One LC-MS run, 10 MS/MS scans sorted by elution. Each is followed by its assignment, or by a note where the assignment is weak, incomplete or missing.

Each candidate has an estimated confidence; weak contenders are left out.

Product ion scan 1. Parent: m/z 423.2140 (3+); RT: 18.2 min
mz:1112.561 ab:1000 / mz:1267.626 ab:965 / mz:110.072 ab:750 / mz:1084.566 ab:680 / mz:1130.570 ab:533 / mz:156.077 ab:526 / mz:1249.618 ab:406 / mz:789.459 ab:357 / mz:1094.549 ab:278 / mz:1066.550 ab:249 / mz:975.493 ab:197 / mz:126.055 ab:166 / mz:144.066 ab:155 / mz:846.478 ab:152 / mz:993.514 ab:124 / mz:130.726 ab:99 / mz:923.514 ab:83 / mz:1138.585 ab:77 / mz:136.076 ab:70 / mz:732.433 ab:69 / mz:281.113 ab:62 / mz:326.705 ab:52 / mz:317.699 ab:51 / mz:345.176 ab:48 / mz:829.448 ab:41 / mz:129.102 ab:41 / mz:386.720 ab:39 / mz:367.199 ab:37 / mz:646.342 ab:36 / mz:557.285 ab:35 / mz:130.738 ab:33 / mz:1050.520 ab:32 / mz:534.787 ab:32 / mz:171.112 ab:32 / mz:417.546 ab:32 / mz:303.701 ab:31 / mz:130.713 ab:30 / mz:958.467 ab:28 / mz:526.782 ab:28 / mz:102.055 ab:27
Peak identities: 156.077: y1; 789.459: y6; 1138.585: y9; 975.493: b8; 1112.561: b9; 386.720: y6-NH3++; 1050.520: y8-NH3; 958.467: b8-NH3; 1094.549: b9-H2O; 102.055: a1; 1084.566: a9; 1267.626: precursor; 110.072: immonium H; 136.076: immonium Y
Matches:
1. EAYDRRLAHH (possible, 50%)
Neutral mass: 1266.620 Da

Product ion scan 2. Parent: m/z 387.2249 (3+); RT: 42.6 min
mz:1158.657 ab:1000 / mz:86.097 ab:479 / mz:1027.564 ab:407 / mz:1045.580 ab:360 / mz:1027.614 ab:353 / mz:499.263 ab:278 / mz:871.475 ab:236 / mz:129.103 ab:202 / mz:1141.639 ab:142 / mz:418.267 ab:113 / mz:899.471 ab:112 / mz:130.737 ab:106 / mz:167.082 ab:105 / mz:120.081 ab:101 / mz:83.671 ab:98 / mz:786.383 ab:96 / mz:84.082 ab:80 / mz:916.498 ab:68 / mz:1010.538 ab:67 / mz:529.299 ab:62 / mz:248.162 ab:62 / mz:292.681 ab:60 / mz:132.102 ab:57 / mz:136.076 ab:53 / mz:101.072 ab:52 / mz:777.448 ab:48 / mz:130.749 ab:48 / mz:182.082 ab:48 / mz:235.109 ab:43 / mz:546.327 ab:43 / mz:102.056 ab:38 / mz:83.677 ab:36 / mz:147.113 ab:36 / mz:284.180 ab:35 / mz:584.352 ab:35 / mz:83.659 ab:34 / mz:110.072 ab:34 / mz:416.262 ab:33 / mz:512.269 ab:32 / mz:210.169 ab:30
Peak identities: nothing assigned
Matches: no reliable match
Neutral mass: 1158.653 Da

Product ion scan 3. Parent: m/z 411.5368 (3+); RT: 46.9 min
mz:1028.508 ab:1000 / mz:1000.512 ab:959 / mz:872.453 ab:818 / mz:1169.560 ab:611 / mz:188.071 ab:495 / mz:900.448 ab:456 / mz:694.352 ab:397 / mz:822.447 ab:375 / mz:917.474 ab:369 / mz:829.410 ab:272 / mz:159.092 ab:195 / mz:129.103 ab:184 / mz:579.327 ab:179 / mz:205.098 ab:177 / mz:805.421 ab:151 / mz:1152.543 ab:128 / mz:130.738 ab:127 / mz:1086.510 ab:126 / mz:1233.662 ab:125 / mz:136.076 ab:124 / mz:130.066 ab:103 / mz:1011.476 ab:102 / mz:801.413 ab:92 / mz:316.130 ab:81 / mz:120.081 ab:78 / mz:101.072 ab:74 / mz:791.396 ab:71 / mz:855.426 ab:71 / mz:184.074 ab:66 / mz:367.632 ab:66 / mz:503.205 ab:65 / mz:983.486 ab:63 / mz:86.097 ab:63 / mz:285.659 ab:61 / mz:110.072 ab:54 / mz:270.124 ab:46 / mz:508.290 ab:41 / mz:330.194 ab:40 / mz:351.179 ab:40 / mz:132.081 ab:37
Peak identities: 205.098: y1; 285.659: b4++; 351.179: b5++; 829.410: b6; 900.448: b7; 1028.508: b8; 316.130: y2-NH3; 1011.476: b8-NH3; 801.413: a6; 872.453: a7; 1000.512: a8; 101.072: immonium Q; 159.092: immonium W
Matches:
1. REQRMQAQW (probable, 95%)
Backbone bonds with an ion: 5 of 8
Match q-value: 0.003
Neutral mass: 1231.589 Da
Order taken from the database: R1-R4

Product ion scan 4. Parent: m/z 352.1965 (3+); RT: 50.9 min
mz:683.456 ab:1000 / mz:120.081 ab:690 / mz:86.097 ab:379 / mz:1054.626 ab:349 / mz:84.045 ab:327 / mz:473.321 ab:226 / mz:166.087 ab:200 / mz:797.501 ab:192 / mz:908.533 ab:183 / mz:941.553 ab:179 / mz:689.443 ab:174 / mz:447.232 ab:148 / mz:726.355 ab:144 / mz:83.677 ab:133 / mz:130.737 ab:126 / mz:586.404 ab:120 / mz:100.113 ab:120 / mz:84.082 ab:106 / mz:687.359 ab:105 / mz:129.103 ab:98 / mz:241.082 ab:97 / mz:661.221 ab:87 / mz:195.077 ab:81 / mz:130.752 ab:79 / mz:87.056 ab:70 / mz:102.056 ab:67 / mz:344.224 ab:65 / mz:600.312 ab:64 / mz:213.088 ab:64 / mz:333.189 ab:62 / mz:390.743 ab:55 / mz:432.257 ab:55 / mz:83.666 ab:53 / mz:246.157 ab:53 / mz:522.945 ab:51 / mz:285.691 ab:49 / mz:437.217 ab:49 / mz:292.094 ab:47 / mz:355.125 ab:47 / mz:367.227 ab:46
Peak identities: nothing assigned
Matches: no confident match
Neutral mass: 1053.568 Da

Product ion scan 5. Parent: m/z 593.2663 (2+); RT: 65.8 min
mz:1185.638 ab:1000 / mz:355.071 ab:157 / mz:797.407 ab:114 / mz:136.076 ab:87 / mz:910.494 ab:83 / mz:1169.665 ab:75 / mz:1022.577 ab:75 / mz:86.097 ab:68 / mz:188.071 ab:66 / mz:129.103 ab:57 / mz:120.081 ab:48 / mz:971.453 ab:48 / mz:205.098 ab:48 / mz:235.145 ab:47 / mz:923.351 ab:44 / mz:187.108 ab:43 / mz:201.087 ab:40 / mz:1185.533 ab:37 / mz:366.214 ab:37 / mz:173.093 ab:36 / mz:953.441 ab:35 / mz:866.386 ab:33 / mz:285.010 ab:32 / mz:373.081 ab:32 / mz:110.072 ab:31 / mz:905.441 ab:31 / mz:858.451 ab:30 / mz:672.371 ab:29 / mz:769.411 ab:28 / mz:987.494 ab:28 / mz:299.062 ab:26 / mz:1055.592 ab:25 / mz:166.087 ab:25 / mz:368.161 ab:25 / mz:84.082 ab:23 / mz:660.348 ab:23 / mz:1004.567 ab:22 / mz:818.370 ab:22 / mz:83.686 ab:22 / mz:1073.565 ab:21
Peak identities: 205.098: y1; 368.161: y2; 818.370: b7; 84.082: immonium K-NH3; 136.076: immonium Y
Matches:
1. DEKKDAMYW (unlikely, 35%)
Neutral mass: 1184.518 Da

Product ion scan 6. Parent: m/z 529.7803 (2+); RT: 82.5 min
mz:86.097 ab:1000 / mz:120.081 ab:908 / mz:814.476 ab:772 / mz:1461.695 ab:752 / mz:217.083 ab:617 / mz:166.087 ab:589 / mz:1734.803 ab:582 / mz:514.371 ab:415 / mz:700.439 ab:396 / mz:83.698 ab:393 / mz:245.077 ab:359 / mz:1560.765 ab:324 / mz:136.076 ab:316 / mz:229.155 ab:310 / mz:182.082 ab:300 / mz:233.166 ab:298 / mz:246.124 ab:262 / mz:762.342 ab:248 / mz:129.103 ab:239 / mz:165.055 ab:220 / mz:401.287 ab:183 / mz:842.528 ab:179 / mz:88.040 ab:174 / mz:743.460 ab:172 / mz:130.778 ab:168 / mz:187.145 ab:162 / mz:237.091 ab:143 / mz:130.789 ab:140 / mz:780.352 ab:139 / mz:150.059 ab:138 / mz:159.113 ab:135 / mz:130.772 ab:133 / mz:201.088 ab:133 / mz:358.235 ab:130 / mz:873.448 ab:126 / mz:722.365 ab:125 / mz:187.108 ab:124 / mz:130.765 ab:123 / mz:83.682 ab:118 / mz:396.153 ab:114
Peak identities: 401.287: y3; 514.371: y4; 700.439: y6; 814.476: y7; 245.077: b2; 88.040: a1; 217.083: a2; 86.097: immonium L/I
Matches:
1. DENGELRLL (likely, 80%)
Neutral mass: 1057.546 Da

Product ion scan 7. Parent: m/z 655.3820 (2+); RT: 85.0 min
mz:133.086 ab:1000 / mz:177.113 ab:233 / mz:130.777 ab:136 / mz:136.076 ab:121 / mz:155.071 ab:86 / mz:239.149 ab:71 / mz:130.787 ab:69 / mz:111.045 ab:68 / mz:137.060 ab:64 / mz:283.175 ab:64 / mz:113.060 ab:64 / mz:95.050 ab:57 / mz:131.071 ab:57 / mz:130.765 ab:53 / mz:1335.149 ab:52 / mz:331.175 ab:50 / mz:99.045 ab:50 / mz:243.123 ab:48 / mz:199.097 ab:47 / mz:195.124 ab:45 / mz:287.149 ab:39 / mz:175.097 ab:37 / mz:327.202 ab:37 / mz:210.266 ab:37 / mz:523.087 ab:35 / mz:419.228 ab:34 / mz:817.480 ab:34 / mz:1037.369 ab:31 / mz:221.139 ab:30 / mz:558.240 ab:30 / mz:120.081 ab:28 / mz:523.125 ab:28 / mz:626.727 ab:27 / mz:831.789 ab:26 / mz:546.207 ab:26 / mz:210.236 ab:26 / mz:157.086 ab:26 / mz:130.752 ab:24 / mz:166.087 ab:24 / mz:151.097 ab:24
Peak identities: nothing assigned
Matches: unassigned
Neutral mass: 1308.749 Da

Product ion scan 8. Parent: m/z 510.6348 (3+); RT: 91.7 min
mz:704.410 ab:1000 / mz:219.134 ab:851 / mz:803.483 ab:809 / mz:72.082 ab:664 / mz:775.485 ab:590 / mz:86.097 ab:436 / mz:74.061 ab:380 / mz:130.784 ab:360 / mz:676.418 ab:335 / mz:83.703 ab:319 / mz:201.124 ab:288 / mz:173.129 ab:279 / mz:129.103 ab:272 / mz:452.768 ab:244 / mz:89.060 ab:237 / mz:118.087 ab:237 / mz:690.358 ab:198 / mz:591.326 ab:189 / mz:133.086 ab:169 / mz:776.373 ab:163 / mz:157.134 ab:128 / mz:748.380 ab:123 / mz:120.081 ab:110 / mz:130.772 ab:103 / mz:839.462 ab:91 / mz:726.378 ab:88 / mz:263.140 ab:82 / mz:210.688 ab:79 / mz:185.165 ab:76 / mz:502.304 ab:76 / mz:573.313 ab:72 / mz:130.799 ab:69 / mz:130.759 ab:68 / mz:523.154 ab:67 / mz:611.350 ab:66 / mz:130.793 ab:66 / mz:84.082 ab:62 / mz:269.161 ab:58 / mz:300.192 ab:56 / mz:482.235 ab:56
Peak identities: nothing assigned
Matches: unidentified
Neutral mass: 1528.883 Da

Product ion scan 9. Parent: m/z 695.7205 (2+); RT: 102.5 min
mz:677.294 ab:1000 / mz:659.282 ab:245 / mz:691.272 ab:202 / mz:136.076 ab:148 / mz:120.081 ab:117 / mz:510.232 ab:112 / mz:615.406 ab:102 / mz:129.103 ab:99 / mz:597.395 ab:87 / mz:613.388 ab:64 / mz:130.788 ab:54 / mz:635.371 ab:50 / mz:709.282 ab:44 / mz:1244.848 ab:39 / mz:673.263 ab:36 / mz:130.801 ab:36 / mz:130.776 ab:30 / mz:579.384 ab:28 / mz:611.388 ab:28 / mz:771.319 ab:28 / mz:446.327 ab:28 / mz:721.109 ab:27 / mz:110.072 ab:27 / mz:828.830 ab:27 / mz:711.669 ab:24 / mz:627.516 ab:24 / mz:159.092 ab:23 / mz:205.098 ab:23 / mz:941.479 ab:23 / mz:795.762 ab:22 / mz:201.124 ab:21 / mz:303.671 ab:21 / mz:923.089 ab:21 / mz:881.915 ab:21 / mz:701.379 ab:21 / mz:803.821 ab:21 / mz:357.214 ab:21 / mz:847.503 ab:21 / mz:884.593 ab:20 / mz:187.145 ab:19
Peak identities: nothing assigned
Matches: unknown
Neutral mass: 1389.426 Da

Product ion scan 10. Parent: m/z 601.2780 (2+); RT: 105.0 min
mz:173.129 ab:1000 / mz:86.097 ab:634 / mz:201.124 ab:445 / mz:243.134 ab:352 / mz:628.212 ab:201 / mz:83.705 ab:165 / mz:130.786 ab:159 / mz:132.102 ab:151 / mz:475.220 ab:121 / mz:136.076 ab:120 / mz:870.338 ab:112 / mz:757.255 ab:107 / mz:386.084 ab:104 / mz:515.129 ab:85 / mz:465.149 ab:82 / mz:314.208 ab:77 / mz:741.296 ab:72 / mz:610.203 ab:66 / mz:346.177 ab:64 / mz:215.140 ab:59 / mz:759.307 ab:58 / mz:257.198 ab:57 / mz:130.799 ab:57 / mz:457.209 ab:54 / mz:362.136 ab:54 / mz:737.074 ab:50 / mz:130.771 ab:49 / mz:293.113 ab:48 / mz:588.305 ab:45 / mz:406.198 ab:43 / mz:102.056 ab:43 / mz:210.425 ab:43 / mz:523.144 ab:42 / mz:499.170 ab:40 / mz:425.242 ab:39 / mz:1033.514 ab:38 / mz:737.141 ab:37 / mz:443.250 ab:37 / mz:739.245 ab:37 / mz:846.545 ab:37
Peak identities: nothing assigned
Matches: no confident match
Neutral mass: 1200.541 Da

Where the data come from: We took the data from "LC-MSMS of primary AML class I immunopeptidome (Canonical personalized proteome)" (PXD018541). The material is from Homo sapiens. Conditions of this sample: material: xenograft tumor from NSG mouse; clinical group: acute myeloid leukemia; extract: MHC class I peptides. The samples were not digested with a protease. MS/MS acquired on Q Exactive HF.